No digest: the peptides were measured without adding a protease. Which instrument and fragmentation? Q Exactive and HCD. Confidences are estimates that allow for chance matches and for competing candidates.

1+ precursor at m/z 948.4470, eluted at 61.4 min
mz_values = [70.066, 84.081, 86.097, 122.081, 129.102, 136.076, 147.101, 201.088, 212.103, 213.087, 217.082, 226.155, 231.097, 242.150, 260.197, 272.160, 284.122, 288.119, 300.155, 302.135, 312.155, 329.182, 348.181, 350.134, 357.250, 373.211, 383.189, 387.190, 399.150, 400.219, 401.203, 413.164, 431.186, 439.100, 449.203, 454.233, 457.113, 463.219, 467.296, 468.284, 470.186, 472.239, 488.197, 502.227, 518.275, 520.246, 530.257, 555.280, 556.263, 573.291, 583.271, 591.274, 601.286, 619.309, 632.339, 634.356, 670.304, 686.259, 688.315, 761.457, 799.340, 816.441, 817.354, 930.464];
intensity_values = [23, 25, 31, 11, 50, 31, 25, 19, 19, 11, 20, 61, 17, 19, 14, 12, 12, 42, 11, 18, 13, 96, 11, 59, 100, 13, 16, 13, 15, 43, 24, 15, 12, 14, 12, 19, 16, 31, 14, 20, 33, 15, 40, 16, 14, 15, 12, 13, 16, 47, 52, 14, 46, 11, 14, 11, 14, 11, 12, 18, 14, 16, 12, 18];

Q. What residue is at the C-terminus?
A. L/I, leucine or isoleucine.

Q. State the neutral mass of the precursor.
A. Using (m/z − 1.00728) × 1, the mass is 947.440 Da.

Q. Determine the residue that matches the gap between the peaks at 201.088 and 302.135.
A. gap=101.047; residue=threonine (T); residue mass=101.048

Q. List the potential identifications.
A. AETEGISEL
Certainty: 98%
Alternative assignments: none

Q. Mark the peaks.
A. 86.097 is L/I immonium; 201.088 is b(2); 288.119 is internal TEG; 300.155 is internal EGI; 302.135 is b(3); 348.181 is y(3); 387.190 is internal EGIS; 401.203 is internal TEGI; 413.164 is b(4)-H2O; 431.186 is b(4); 470.186 is b(5)-H2O; 488.197 is b(5); 518.275 is y(5); 573.291 is a(6); 583.271 is b(6)-H2O; 601.286 is b(6); 670.304 is b(7)-H2O; 688.315 is b(7); 799.340 is b(8)-H2O; 817.354 is b(8)

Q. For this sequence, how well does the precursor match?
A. Since the calculated m/z is 948.4520, the error works out to -5.3 ppm.

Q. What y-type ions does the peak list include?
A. y3 and y5.

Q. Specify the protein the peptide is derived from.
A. Nuclear pore complex protein Nup93 (NUP93, Q8N1F7), residues 18 to 26.

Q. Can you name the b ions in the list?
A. b2, b3, b4, b5, b6, b7 and b8.